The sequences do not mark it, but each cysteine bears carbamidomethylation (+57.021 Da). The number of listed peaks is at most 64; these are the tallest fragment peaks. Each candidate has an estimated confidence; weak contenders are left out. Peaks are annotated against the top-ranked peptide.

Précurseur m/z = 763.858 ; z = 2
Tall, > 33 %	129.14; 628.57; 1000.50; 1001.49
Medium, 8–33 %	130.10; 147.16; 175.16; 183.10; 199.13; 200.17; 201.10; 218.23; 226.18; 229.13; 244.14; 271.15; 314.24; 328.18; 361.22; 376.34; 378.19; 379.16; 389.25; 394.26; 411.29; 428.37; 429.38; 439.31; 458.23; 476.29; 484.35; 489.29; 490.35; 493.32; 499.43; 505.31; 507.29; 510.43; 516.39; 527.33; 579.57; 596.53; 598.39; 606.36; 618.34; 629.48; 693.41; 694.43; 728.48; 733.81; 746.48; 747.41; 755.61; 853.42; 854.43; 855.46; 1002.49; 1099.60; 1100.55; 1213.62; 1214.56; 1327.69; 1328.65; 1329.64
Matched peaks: 147.16 is y1 +K | 218.23 is y2 +A | 378.19 is y3 +C | 507.29 is y4 +E | 606.36 is y5 +V | 693.41 is y6 +S | 853.42 is y7 +C | 1000.50 is y8 +F | 1099.60 is y9 +V | 1213.62 is y10 +N | 1327.69 is y11 +N | 728.48 is y12²⁺ +K | 200.17 is b2 +AK | 314.24 is b3 +N | 428.37 is b4 +N | 527.33 is b5 +V | 129.14 is y1-H2O | 361.22 is y3-NH3 | 489.29 is y4-H2O | 183.10 is b2-NH3 | 411.29 is b4-NH3 | 499.43 is a5 | 694.43 is y6 M+1 | 854.43 is y7 M+1 | 1001.49 is y8 M+1 | 1100.55 is y9 M+1 | 1214.56 is y10 M+1 | 1328.65 is y11 M+1
Top candidate: AKNNVFCSVECAK (prob. 99%)
PTMs: only the fixed ones
Formula: C63H103N19O21S2
Bonds covered: 12 of 12
Species: Exaiptasia diaphana
Order not fixed by the main ion series: none

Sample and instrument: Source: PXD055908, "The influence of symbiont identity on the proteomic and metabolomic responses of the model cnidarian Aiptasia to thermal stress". This sample is of Exaiptasia diaphana origin. Recorded for this sample: material: host tissue fraction (symbionts removed). Digested with trypsin. The mass spectrometer used was Orbitrap Fusion Lumos, with HCD as the fragmentation method. MS2 resolution: low (0.5 m/z tolerance).